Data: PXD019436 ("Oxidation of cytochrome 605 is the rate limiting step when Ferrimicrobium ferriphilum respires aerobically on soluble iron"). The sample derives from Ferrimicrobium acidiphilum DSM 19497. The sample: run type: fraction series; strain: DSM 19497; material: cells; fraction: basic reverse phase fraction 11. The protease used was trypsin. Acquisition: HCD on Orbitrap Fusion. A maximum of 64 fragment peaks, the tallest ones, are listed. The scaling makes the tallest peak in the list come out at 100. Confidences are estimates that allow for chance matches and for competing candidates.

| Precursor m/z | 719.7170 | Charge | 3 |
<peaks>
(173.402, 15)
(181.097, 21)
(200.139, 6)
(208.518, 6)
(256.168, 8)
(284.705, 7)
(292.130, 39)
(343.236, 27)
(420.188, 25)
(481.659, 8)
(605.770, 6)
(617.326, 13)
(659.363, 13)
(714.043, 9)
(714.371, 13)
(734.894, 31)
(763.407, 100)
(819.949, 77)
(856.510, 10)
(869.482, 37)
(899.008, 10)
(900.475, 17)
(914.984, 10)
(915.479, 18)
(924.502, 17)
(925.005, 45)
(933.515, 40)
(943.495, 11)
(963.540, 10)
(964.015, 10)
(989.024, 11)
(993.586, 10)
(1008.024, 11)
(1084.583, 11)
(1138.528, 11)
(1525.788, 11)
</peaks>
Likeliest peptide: YQQVLGPNYTHAVETLPVK, very high
Modified residues: none; Molecular formula: C99H153N25O29; Calculated monoisotopic mass: 2156.1266 Da; Precursor mass error: +1.2 ppm; Share of listed intensity explained: 69%; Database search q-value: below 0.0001; From protein: Foldase protein PrsA (prsA, A0A0D8FUV8); Location: 225-243; Neutral mass: 2156.129 Da; Residues whose order the peaks leave open: Y1-Q2, P7-T10, A12-L16, P17-K19
Explained peaks:
<peaks>
(173.402, 15) = ?
(181.097, 21) = ?
(200.139, 6) = ?
(208.518, 6) = ?
(256.168, 8) = ?
(284.705, 7) = ?
(292.130, 39) = b2
(343.236, 27) = y3
(420.188, 25) = b3
(481.659, 8) = ?
(605.770, 6) = ?
(617.326, 13) = ?
(659.363, 13) = ?
(714.043, 9) = prec-NH3^3
(714.371, 13) = prec-NH3^3 isotope
(734.894, 31) = y13^2
(763.407, 100) = y14^2
(819.949, 77) = y15^2
(856.510, 10) = y8
(869.482, 37) = y16^2
(899.008, 10) = ?
(900.475, 17) = ?
(914.984, 10) = ?
(915.479, 18) = ?
(924.502, 17) = y17-H2O^2
(925.005, 45) = y17-NH3^2
(933.515, 40) = y17^2
(943.495, 11) = ?
(963.540, 10) = ?
(964.015, 10) = ?
(989.024, 11) = y18-NH3^2
(993.586, 10) = y9
(1008.024, 11) = ?
(1084.583, 11) = ?
(1138.528, 11) = ?
(1525.788, 11) = y14
</peaks>